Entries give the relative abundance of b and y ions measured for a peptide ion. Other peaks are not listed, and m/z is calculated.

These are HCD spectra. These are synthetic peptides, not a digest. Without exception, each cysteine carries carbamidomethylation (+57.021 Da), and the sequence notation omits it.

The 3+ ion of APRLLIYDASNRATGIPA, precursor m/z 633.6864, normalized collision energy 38
169.097 100 b2
187.108 66 y2
325.198 13 b3
438.282 5 b4
551.366 23 b5
664.450 31 b6
685.399 6 y7
685.881 16 b12++
721.399 4 b13++
799.442 20 y8
827.514 7 b7
886.474 14 y9
942.541 64 b8
957.511 5 y10
1013.578 7 b9
1072.538 7 y11

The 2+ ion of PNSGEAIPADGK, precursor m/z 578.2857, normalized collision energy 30
147.113 6 y1
204.134 19 y2
212.103 32 b2
299.135 12 b3
319.161 7 y3
356.156 3 b4
390.198 3 y4
485.199 9 b5
487.251 100 y5
556.236 15 b6
600.335 10 y6
669.320 15 b7
671.372 15 y7
800.415 6 y8
857.436 13 y9
944.468 32 y10
952.437 3 b10
1058.511 19 y11

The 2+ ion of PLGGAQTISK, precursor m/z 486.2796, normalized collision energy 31
147.113 6 y1
211.144 27 b2
234.145 13 y2
268.166 5 b3
325.187 2 b4
347.229 4 y3
396.224 2 b5
437.753 2 y9++
448.277 5 y4
524.283 3 b6
576.335 3 y5
625.330 4 b7
647.372 3 y6
704.394 7 y7
738.414 1 b8
761.415 100 y8
874.499 38 y9

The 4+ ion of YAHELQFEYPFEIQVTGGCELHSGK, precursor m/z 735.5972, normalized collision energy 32
147.113 11 y1
204.134 11 y2
291.166 49 y3
349.163 8 y10+++
371.680 8 b6++
372.167 22 b3
428.225 50 y4
444.206 6 y8++
445.214 6 b7++
472.716 14 y9++
501.209 48 b4
509.735 15 b8++
523.240 22 y10++
541.309 19 y5
572.774 9 y11++
586.954 22 y16+++
614.293 48 b5
636.804 7 y12++
639.793 4 b10++
670.352 13 y6
693.346 11 y13++
742.352 68 b6
757.867 11 y14++
830.383 9 y7
831.401 20 y15++
879.928 91 y16++
887.404 24 y8
889.420 49 b7
944.425 70 y9
961.459 22 y17++
1018.463 90 b8
1045.473 100 y10
1055.500 4 b18++
1144.542 51 y11
1181.526 33 b9
1256.578 15 b21++
1272.600 29 y12
1385.684 11 y13
1514.727 6 y14

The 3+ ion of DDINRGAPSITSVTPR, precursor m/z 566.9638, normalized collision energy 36
175.119 13 y1
231.061 5 b2
272.172 15 y2
280.164 5 y5++
330.687 1 y6++
371.678 1 b7++
373.219 25 y3
420.204 3 b8++
463.720 2 b9++
472.288 35 y4
559.320 74 y5
570.786 1 b11++
614.289 6 b5
660.367 100 y6
671.311 11 b6
678.373 11 y13++
714.360 29 b14++
734.915 5 y14++
742.348 61 b7
773.452 11 y7
860.484 15 y8
926.433 46 b9
957.536 6 y9
1039.517 9 b10

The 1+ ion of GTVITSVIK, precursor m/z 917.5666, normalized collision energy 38
147.113 72 y1
159.076 23 b2
258.145 100 b3
260.197 82 y2
359.265 24 y3
371.229 39 b4
446.297 54 y4
472.277 29 b5
547.345 36 y5
660.429 22 y6

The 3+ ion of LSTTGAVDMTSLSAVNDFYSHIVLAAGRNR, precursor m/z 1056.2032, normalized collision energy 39
175.119 57 y1
201.123 35 b2
289.162 18 y2
502.284 11 y4
553.831 9 y10++
573.322 8 y5
597.347 10 y11++
678.878 12 y12++
752.413 100 y13++
757.443 12 y7
856.511 9 y8
916.482 11 y16++
952.000 15 y17++
995.516 25 y18++
1052.058 11 y19++
1095.574 16 y20++
1146.098 14 y21++
1211.618 23 y22++
1269.132 10 y23++
1503.818 10 y13

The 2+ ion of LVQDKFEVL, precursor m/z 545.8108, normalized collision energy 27
132.102 54 y1
213.160 69 b2
231.170 26 y2
341.218 11 b3
430.729 31 b7++
439.735 14 y7++
456.245 5 b4
480.263 6 b8++
489.269 10 y8++
507.281 2 y4
584.340 5 b5
635.376 9 y5
731.409 6 b6
750.403 30 y6
860.451 100 b7
878.462 99 y7
959.520 37 b8
977.530 13 y8

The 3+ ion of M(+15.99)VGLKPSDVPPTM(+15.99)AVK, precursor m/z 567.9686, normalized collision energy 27
147.113 5 y1
159.113 1 y3++
246.181 1 y2
247.111 9 b2
273.159 1 b5++
304.133 3 b3
317.218 1 y3
331.681 2 y6++
365.202 1 b7++
380.207 100 y7++
417.217 3 b4
422.715 15 b8++
429.741 1 y8++
472.250 8 b9++
520.776 3 b10++
545.312 2 b5
565.301 2 y5
579.297 2 y11++
642.364 1 b6
643.345 2 y12++
662.354 33 y6
699.887 1 y13++
728.397 19 y14++
729.396 3 b7
759.407 58 y7
777.932 3 y15++
844.423 25 b8
858.475 2 y8
943.492 26 b9
973.502 1 y9
1060.534 1 y10
1157.587 5 y11